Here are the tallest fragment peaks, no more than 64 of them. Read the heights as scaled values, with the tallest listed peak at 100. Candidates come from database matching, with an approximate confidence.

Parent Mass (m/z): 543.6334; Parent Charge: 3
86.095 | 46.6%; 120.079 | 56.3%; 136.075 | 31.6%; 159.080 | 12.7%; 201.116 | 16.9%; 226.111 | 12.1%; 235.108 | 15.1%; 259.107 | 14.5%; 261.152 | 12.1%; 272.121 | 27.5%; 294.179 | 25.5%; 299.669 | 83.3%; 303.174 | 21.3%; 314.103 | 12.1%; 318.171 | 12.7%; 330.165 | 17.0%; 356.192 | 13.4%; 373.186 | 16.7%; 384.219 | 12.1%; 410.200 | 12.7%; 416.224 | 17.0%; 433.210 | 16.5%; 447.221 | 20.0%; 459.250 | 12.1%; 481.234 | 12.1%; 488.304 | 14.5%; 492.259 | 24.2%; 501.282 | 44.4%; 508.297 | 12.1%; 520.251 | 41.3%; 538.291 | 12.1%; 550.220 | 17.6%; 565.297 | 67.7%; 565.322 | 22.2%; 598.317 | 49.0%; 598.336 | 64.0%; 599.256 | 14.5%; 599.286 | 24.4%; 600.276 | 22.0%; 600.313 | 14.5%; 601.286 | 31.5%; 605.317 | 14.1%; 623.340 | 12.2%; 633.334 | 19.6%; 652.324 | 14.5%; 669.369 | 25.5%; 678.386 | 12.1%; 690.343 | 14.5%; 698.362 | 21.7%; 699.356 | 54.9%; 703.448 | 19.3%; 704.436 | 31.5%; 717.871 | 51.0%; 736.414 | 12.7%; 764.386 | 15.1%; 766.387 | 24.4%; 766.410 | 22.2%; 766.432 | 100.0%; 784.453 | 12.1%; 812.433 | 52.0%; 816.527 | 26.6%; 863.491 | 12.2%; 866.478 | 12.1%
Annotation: 86.095 is immonium L/I | 120.079 is immonium F | 299.669 is y6 2+ | 433.210 is int(LDFG) | 447.221 is b4 | 501.282 is y5 | 598.336 is y6 | 669.369 is y7 | 764.386 is b7 | 766.410 is y8
Peptide: FALDFGLVPAPPAGTR
Confidence: 90%
Other possibilities: n/a
Molecular formula: C77H117N19O20 | Calculated monoisotopic mass: 1627.8722 Da | Error: +3.8 ppm | Explained intensity: 25% | Protein: Trans-3-hydroxy-L-proline dehydratase (L3HYPDH, Q96EM0)

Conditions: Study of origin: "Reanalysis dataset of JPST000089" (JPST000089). Sampled organism(s): Homo sapiens. The sample: strain: TIG-120; material: dermal fibroblast cells. Cleavage enzyme: trypsin. Mass spectrometer: TripleTOF 5600.